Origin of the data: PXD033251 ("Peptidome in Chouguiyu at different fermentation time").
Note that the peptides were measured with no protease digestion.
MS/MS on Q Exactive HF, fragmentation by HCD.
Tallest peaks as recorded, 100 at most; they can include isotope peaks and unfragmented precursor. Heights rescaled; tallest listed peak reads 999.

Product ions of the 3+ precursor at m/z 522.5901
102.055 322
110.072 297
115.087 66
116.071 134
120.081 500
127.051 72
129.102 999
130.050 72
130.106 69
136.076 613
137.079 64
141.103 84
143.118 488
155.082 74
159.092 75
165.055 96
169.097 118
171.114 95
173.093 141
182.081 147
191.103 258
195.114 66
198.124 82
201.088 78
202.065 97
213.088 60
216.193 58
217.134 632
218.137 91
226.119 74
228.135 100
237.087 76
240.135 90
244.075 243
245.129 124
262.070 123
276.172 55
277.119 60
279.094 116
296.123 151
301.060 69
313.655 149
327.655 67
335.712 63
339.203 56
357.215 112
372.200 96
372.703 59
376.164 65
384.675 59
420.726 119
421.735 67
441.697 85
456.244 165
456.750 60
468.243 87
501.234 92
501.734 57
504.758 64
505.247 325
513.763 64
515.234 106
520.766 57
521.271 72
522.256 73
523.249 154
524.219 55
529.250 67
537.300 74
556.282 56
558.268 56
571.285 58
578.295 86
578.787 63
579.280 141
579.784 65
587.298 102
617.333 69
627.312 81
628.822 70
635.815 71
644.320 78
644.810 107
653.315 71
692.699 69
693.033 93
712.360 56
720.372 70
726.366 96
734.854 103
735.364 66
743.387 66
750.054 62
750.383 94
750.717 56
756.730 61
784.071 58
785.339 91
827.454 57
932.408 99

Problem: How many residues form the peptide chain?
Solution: A total of 13 residues.

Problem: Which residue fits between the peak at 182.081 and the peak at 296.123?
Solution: Gap 114.042: asparagine (N), residue mass 114.043.

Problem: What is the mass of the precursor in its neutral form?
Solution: Evaluating 3 × (m/z − 1.00728) gives 1564.748 Da.

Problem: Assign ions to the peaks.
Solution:
110.07  Imm-H
120.08  Imm-F
136.08  Imm-Y
137.08  Imm-Y isotope
182.08  y1
217.13  a2
218.14  a2 isotope
245.13  b2
279.09  y2-NH3
296.12  y2
327.66  b6 2+
376.16  b7-NH3 2+
384.68  b7 2+
441.70  b8 2+
515.23  b9 2+
537.30  y4
579.28  b10 2+
579.78  b10 2+ isotope
627.31  b11-NH3 2+
635.82  b11 2+
734.85  y12 2+

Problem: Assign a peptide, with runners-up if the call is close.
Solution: PFGNTHNNFKLNY
Conf.: 99%

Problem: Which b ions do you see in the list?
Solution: b2, b6, b7, b8, b9, b10 and b11.

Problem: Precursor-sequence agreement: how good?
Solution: m/z calculated: 522.5880. Resulting error: +4.0 ppm.

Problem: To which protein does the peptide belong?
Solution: creatine kinase (C7ASM1), residues 2 to 14.